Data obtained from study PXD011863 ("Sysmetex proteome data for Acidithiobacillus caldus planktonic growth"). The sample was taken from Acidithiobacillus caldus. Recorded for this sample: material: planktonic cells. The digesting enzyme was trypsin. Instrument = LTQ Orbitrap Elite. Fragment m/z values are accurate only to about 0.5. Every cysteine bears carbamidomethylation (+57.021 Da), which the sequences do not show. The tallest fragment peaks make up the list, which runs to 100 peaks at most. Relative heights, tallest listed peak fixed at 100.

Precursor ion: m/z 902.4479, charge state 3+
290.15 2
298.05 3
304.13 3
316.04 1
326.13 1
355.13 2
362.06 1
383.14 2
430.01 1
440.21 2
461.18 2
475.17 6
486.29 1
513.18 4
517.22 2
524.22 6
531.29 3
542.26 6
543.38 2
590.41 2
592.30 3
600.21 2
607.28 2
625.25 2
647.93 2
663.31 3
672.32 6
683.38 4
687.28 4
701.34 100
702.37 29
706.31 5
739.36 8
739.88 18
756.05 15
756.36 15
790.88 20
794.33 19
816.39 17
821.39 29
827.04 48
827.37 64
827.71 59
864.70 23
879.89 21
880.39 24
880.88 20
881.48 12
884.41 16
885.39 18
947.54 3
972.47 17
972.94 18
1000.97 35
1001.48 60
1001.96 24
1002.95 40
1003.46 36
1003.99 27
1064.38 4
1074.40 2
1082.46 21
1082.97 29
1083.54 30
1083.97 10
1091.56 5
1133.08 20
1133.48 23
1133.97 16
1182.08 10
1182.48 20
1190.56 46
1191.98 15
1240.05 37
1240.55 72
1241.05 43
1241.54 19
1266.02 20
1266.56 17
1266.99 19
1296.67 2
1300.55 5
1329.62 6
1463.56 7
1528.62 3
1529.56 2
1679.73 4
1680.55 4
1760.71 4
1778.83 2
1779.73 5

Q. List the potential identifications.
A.
1. IIVDTYGGQGSHGGGAFSGKDPSKVDR, high

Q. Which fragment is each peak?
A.
290.15 → y(2)
517.22 → y(4)
701.34 → y(6)
816.39 → y(7)
1001.48 → y(9)
739.36 → y(15) 2+
880.39 → y(18) 2+
972.94 → y(20) 2+
1000.97 → y(21) 2+
1082.97 → y(22) 2+
1133.48 → y(23) 2+
756.05 → y(23) 3+
1190.56 → y(24) 2+
794.33 → y(24) 3+
1240.55 → y(25) 2+
827.37 → y(25) 3+
864.70 → y(26) 3+
542.26 → b(5)
947.54 → b(9)
1091.56 → b(11)
672.32 → b(14) 2+
1002.95 → b(21) 2+
1266.02 → b(26) 2+
683.38 → y(6)-H2O
524.22 → b(5)-H2O
687.28 → b(6)-H2O
1074.40 → b(11)-NH3
543.38 → b(5) 13C
702.37 → y(6) 13C

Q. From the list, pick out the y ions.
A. y2, y4, y6, y7, y9, y15, y18, y20, y21, y22, y23, y24, y25 and y26.

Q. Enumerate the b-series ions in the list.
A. b5, b9, b11, b14, b21 and b26.

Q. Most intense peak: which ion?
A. m/z 701.34: y(6), the last 6 residues (PSKVDR), charge 1+.

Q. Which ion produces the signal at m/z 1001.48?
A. The peak at m/z 1001.48 comes from y(9), that is, the last 9 residues (GKDPSKVDR), charge 1+.